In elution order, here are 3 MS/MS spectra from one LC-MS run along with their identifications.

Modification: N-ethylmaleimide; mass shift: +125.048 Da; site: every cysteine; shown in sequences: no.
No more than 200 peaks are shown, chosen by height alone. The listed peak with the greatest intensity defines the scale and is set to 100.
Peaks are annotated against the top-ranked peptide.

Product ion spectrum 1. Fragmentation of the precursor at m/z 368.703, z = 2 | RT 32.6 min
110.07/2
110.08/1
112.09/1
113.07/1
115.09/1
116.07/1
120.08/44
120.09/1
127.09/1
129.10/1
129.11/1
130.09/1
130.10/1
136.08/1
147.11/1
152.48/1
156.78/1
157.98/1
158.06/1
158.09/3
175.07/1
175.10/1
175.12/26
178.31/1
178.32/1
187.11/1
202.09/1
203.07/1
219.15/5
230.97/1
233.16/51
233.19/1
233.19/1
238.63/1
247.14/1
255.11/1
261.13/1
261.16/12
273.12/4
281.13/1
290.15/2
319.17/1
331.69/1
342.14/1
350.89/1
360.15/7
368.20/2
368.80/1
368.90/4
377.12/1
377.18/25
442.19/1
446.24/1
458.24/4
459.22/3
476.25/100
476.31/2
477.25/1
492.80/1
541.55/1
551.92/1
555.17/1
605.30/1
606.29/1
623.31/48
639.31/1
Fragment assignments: 147.11 y1, 238.63 y5^2, 623.31 y6, 261.16 b2, 476.25 b5, 129.10 y1-18, 130.09 y1-17, 459.22 y5-17, 605.30 y6-18, 606.29 y6-17, 458.24 b5-18, 233.16 a2, 255.11 internal GTN-18, 273.12 internal GTN, 120.08 imm. F, 477.25 b5+i
ID: LFGGTNK, strong
Backbone bonds with an ion: 4 of 6 | Precursor neutral mass: 735.391 Da

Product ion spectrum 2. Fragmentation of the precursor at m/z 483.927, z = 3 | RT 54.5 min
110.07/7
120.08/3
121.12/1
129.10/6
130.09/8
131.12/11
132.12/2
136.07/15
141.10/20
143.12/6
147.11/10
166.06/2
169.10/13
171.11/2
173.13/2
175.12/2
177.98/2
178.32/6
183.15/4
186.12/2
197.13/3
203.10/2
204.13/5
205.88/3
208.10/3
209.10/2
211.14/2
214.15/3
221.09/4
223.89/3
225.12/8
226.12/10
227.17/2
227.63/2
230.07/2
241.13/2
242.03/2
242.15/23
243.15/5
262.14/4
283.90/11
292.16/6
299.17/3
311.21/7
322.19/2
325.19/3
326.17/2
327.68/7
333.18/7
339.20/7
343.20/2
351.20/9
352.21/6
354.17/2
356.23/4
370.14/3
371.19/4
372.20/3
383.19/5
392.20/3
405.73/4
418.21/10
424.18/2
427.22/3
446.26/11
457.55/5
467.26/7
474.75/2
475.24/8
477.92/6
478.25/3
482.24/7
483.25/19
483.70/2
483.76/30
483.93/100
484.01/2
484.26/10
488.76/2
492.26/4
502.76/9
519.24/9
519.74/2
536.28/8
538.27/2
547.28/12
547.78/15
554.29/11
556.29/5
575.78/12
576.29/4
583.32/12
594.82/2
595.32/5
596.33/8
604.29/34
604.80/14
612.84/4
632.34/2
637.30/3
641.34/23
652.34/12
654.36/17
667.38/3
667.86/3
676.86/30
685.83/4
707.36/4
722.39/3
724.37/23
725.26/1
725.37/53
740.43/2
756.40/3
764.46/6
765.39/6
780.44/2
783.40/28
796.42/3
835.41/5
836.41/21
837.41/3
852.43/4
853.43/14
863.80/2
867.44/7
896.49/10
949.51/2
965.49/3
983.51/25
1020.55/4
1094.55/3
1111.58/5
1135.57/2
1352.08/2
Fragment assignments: 147.11 y1, 262.14 y2, 333.18 y3, 446.26 y4, 583.32 y5, 292.16 y5^2, 654.36 y6, 327.68 y6^2, 783.40 y7, 392.20 y7^2, 896.49 y8, 983.51 y9, 492.26 y9^2, 1111.58 y10, 556.29 y10^2, 612.84 y11^2, 641.34 y12^2, 676.86 y13^2, 169.10 b2, 226.12 b3, 339.20 b4, 467.26 b5, 554.29 b6, 667.38 b7, 796.42 b8, 502.76 b10^2, 594.82 b12^2, 652.34 b13^2, 129.10 y1-18, 130.09 y1-17, 765.39 y7-18, 383.19 y7-18^2, 1094.55 y10-17, 547.28 y10-18^2, 547.78 y10-17^2, 632.34 y12-18^2, 667.86 y13-18^2, 536.28 b6-18, 141.10 a2, 311.21 a4, 477.92 precursor-18^3, 483.93 precursor^3, 143.12 internal GL-28, 171.11 internal GL, 209.10 internal AH, 214.15 internal LQ-28, 242.15 internal LQ, 299.17 internal GLQ, 322.19 internal AHL, 110.07 imm. H, 243.15 internal LQ+i, 478.25 precursor-18^3+i, 484.26 precursor^3+i
ID: PAGLQSLEAHLADK, very strong
Backbone bonds with an ion: 13 of 13 | Precursor neutral mass: 1448.759 Da

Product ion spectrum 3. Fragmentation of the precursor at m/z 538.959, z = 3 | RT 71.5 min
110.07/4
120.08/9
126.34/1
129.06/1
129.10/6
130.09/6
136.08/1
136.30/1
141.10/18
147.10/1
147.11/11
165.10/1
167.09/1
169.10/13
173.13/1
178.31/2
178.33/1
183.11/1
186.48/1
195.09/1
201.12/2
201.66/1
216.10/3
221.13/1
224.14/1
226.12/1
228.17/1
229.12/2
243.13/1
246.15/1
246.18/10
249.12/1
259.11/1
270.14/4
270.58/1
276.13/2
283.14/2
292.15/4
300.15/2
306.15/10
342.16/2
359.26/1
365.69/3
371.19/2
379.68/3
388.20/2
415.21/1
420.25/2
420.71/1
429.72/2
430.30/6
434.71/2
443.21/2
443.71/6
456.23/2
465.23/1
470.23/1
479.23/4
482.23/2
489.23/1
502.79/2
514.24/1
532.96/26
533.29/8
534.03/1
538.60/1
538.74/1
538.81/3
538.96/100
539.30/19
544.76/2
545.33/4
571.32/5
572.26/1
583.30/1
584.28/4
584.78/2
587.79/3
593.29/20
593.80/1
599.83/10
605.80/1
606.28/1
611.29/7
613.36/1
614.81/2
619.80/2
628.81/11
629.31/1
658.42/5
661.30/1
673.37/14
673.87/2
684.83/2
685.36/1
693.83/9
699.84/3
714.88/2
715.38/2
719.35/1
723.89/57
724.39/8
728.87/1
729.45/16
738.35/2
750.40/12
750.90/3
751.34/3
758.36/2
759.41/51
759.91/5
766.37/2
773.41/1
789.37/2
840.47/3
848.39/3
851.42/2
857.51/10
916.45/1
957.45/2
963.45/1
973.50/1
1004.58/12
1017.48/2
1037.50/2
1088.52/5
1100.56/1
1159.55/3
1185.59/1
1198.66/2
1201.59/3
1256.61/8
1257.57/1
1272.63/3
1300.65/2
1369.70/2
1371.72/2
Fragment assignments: 147.11 y1, 246.18 y2, 359.26 y3, 430.30 y4, 545.33 y5, 658.42 y6, 729.45 y7, 857.51 y8, 1004.58 y9, 502.79 y9^2, 571.32 y10^2, 1198.66 y11, 599.83 y11^2, 673.37 y12^2, 723.89 y13^2, 759.41 y14^2, 169.10 b2, 270.14 b3, 611.29 b6, 306.15 b6^2, 758.36 b7, 379.68 b7^2, 443.71 b8^2, 957.45 b9, 479.23 b9^2, 593.29 b11^2, 1256.61 b12, 628.81 b12^2, 129.10 y1-18, 130.09 y1-17, 228.17 y2-18, 420.25 y8-18^2, 714.88 y13-18^2, 750.40 y14-18^2, 456.23 b5-18, 434.71 b8-18^2, 470.23 b9-18^2, 584.28 b11-18^2, 619.80 b12-18^2, 141.10 a2, 583.30 a6, 532.96 precursor-18^3, 538.96 precursor^3, 167.09 internal GH-28, 195.09 internal GH, 201.12 internal LD-28, 221.13 internal TF-28, 229.12 internal LD, 249.12 internal TF, 276.13 internal FQ, 300.15 internal ALD, 342.16 internal FGH, 371.19 internal ALDA, 443.21 internal TFGH, 110.07 imm. H, 120.08 imm. F, 533.29 precursor-18^3+i, 539.30 precursor^3+i, 584.78 b11-18^2+i, 629.31 b12^2+i, 715.38 y13-18^2+i, 724.39 y13^2+i, 750.90 y14-18^2+i, 759.91 y14^2+i
ID: PATFGHFQALDAIVK, very strong
Backbone bonds with an ion: 14 of 14 | Precursor neutral mass: 1613.855 Da

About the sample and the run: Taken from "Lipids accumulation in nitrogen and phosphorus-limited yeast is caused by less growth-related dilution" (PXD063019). Species listed for the study: Yarrowia lipolytica and Rhodotorula toruloides. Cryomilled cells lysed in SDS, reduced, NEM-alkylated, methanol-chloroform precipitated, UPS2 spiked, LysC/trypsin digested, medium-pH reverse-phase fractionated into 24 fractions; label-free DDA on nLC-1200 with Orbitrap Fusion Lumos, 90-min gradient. Conditions of this sample: strain: IFO0880; material: cells; method: label-free data-dependent acquisition, Orbitrap Fusion Lumos. Peptides were produced with trypsin as the protease. Dissociation method: HCD.